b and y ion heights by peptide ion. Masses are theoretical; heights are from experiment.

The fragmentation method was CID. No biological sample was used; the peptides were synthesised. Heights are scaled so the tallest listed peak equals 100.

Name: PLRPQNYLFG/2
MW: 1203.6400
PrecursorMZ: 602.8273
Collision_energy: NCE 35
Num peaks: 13
223.108 12 y(2)
336.192 1 y(3)
367.245 8 b(3)
435.235 14 b(7)++
491.777 61 b(8)++
499.255 2 y(4)
565.311 100 b(9)++
592.357 1 b(5)
706.399 4 b(6)
838.409 5 y(7)
869.463 9 b(7)
982.547 36 b(8)
994.510 1 y(8)

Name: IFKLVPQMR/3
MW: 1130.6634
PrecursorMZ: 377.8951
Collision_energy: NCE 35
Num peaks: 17
175.119 2 y(1)
261.160 10 b(2)
266.139 100 y(4)++
301.207 25 b(5)++
306.159 12 y(2)
315.673 2 y(5)++
349.734 3 b(6)++
389.255 2 b(3)
413.763 4 b(7)++
434.218 11 y(3)
436.263 49 y(7)++
502.339 5 b(4)
509.797 72 y(8)++
531.271 45 y(4)
601.407 27 b(5)
630.339 2 y(5)
743.423 6 y(6)

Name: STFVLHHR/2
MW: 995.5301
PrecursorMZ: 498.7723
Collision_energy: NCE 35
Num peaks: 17
175.119 15 y(1)
189.087 4 b(2)
281.664 6 y(4)++
312.178 47 y(2)
331.198 12 y(5)++
336.155 20 b(3)
404.732 100 y(6)++
411.716 2 b(7)++
435.224 23 b(4)
449.237 88 y(3)
455.256 15 y(7)++
548.308 9 b(5)
562.321 83 y(4)
661.389 38 y(5)
685.367 28 b(6)
808.458 23 y(6)
822.426 22 b(7)

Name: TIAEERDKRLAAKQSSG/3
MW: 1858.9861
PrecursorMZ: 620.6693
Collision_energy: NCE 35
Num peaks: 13
459.262 2 y(9)++
506.257 2 y(5)
523.309 100 y(10)++
550.296 3 b(9)++
577.294 1 y(6)
658.873 3 y(12)++
677.875 2 b(12)++
723.395 3 y(13)++
741.923 11 b(13)++
761.415 2 y(8)
805.952 7 b(14)++
815.389 81 b(7)
823.434 5 y(15)++

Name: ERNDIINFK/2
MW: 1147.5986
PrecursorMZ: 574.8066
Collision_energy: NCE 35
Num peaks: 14
286.151 3 b(2)
294.181 28 y(2)
408.224 33 y(3)
501.754 10 b(8)++
510.285 100 y(8)++
515.221 51 b(4)
521.308 18 y(4)
628.305 33 b(5)
634.392 44 y(5)
741.389 62 b(6)
749.419 3 y(6)
855.432 69 b(7)
863.462 8 y(7)
1002.500 36 b(8)

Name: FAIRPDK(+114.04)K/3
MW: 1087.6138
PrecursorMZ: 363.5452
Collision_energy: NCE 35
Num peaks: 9
219.113 13 b(2)
244.653 1 b(4)++
350.692 2 b(6)++
379.219 4 y(5)++
389.251 5 y(2)
435.761 100 y(6)++
471.280 35 y(7)++
471.761 14 b(7)++
488.298 4 b(4)

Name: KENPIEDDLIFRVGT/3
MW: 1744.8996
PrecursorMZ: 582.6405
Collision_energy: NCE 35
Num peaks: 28
177.087 1 y(2)
258.145 12 b(2)
276.155 5 y(3)
290.166 2 y(5)++
346.708 14 y(6)++
356.187 2 b(6)++
372.188 5 b(3)
403.250 4 y(7)++
432.257 11 y(4)
460.764 3 y(8)++
469.241 2 b(4)
471.214 11 b(8)++
518.277 19 y(9)++
527.756 48 b(9)++
579.325 2 y(5)
584.298 1 b(10)++
657.832 13 b(11)++
692.409 31 y(6)
711.367 6 b(6)
735.883 100 b(12)++
785.417 84 b(13)++
805.493 2 y(7)
813.928 39 b(14)++
826.394 3 b(7)
941.421 21 b(8)
1035.547 3 y(9)
1054.505 43 b(9)
1167.589 3 b(10)

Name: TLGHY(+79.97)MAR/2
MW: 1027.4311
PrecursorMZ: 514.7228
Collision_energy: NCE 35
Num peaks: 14
175.119 3 y(1)
215.139 3 b(2)
272.160 1 b(3)
377.197 2 y(3)
379.146 20 y(5)++
407.657 100 y(6)++
409.219 5 b(4)
464.199 16 y(7)++
620.226 18 y(4)
652.249 2 b(5)
757.285 5 y(5)
783.290 2 b(6)
814.307 33 y(6)
854.327 3 b(7)

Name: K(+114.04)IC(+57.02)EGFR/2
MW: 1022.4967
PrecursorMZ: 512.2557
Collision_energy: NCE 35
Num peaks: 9
175.119 4 y(1)
322.187 3 y(2)
356.229 17 b(2)
379.209 20 y(3)
645.302 5 b(4)
668.282 100 y(5)
702.324 2 b(5)
781.366 9 y(6)
849.392 4 b(6)

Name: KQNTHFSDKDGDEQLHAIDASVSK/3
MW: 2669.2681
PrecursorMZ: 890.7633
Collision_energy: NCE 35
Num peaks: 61
257.161 1 b(2)
333.213 2 y(3)
371.204 4 b(3)
378.693 1 b(6)++
395.719 3 y(8)++
420.245 7 y(4)
422.209 3 b(7)++
464.248 15 y(9)++
472.251 3 b(4)
479.723 3 b(8)++
491.282 46 y(5)
520.790 8 y(10)++
543.770 10 b(9)++
584.820 5 y(11)++
601.283 11 b(10)++
606.309 20 y(6)
609.310 9 b(5)
629.794 36 b(11)++
649.341 31 y(12)++
687.308 18 b(12)++
706.854 28 y(13)++
719.393 40 y(7)
735.365 64 y(14)++
751.829 11 b(13)++
756.379 18 b(6)
790.430 49 y(8)
792.879 22 y(15)++
815.858 35 b(14)++
843.411 25 b(7)
856.926 26 y(16)++
872.400 94 b(15)++
914.440 9 y(17)++
927.489 71 y(9)
940.930 48 b(16)++
958.438 56 b(8)
976.448 32 b(17)++
1031.490 28 y(19)++
1032.990 28 b(18)++
1040.573 18 y(10)
1086.533 13 b(9)
1090.504 100 b(19)++
1100.019 16 y(20)++
1126.022 6 b(20)++
1150.543 16 y(21)++
1168.632 12 y(11)
1169.538 30 b(21)++
1201.560 39 b(10)
1207.565 28 y(22)++
1219.073 20 b(22)++
1258.581 3 b(11)
1262.589 23 b(23)++
1271.594 15 y(23)++
1297.675 14 y(12)
1373.608 24 b(12)
1412.702 8 y(13)
1469.723 10 y(14)
1502.651 7 b(13)
1584.750 2 y(15)
1630.709 1 b(14)
1712.845 2 y(16)
1743.793 3 b(15)

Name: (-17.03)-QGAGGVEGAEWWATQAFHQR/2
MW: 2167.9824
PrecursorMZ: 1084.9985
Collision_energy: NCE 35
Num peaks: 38
303.178 2 y(2)
354.141 27 b(5)
440.236 29 y(3)
453.209 34 b(6)
582.252 32 b(7)
587.305 31 y(4)
639.273 29 b(8)
658.342 40 y(5)
665.826 4 y(10)++
710.310 29 b(9)
730.347 1 y(11)++
765.865 1 y(12)++
786.401 35 y(6)
794.376 16 y(13)++
839.353 34 b(10)
858.898 10 y(14)++
887.448 73 y(7)
908.432 9 y(15)++
933.913 1 b(18)++
936.942 5 y(16)++
958.485 100 y(8)
965.453 12 y(17)++
997.943 4 b(19)++
1000.972 4 y(18)++
1025.432 30 b(11)
1029.482 3 y(19)++
1144.565 83 y(9)
1211.512 15 b(12)
1282.549 10 b(13)
1330.644 57 y(10)
1383.596 3 b(14)
1459.687 30 y(11)
1530.724 4 y(12)
1582.692 14 b(16)
1587.745 17 y(13)
1716.788 7 y(14)
1866.819 9 b(18)
1994.878 8 b(19)

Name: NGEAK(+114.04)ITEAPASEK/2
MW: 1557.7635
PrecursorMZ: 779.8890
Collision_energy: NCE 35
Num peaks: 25
301.114 8 b(3)
363.187 6 y(3)
372.151 4 b(4)
434.225 4 y(4)
531.277 73 y(5)
594.317 9 y(10)++
598.799 1 b(11)++
602.314 55 y(6)
614.289 26 b(5)
629.836 19 y(11)++
694.357 5 y(12)++
706.836 2 b(13)++
722.868 53 y(13)++
727.373 43 b(6)
731.357 26 y(7)
828.421 9 b(7)
832.405 100 y(8)
945.489 90 y(9)
957.464 30 b(8)
1028.501 46 b(9)
1187.627 19 y(10)
1196.591 5 b(11)
1258.664 16 y(11)
1283.623 3 b(12)
1412.665 3 b(13)

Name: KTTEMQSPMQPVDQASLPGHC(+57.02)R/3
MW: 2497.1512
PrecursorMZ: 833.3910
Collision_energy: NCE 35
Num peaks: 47
313.645 4 y(5)++
335.150 3 y(2)
413.703 1 y(7)++
449.222 1 y(8)++
452.216 3 b(8)++
460.240 3 b(4)
472.209 3 y(3)
513.251 1 y(9)++
517.736 3 b(9)++
529.230 7 y(4)
570.764 4 y(10)++
581.765 3 b(10)++
591.281 4 b(5)
626.283 100 y(5)
630.292 6 b(11)++
668.825 39 y(12)++
679.826 4 b(12)++
719.339 14 b(6)
732.854 6 y(13)++
737.339 6 b(13)++
739.367 14 y(6)
798.375 25 y(14)++
801.369 26 b(14)++
806.371 23 b(7)
826.399 19 y(7)
846.901 9 y(15)++
880.403 6 b(16)++
890.417 17 y(16)++
897.436 14 y(8)
903.424 1 b(8)
936.945 10 b(17)++
954.446 9 y(17)++
985.471 1 b(18)++
1019.966 6 y(18)++
1025.495 10 y(9)
1034.464 12 b(9)
1082.512 7 b(20)++
1084.488 3 y(19)++
1135.012 6 y(20)++
1140.521 20 y(10)
1162.523 42 b(10)
1185.535 14 y(21)++
1239.590 3 y(11)
1336.643 14 y(12)
1358.644 4 b(12)
1473.671 6 b(13)
1872.883 3 b(17)

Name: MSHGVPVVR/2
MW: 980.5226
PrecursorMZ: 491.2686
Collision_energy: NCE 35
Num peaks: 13
175.119 2 y(1)
356.139 6 b(3)
373.256 1 y(3)
382.232 100 y(7)++
413.160 4 b(4)
425.748 9 y(8)++
470.309 30 y(4)
512.229 11 b(5)
569.377 6 y(5)
626.398 31 y(6)
763.457 2 y(7)
807.418 1 b(8)
850.489 1 y(8)